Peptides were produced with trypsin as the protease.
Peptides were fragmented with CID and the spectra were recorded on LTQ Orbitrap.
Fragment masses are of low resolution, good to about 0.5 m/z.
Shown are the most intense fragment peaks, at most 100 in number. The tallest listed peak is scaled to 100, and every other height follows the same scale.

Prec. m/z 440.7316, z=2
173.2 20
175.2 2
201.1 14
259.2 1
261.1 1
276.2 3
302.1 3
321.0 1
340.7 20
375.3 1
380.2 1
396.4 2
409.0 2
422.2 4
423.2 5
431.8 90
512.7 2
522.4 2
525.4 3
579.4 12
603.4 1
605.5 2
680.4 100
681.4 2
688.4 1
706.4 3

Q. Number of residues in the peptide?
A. Peptide length = 8 residues.

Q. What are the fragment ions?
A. 175.2 is y1 +R, 276.2 is y2 +T, 375.3 is y3 +V, 579.4 is y5 +GM[+15.9949], 680.4 is y6 +T, 340.7 is y6(2+), 201.1 is b2 +TV, 302.1 is b3 +T, 706.4 is b7, 173.2 is a2, 431.8 is parent-18(2+), 681.4 is y6 13C

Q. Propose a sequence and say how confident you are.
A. TVTGM[+15.9949]VTR
Certainty: 0.99

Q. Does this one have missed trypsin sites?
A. Missed cleavages: none.

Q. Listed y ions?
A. y1, y2, y3, y5 and y6.

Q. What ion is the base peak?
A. You are looking at y6 at m/z 680.4, which corresponds to the last 6 residues (TGMVTR), charge 1+.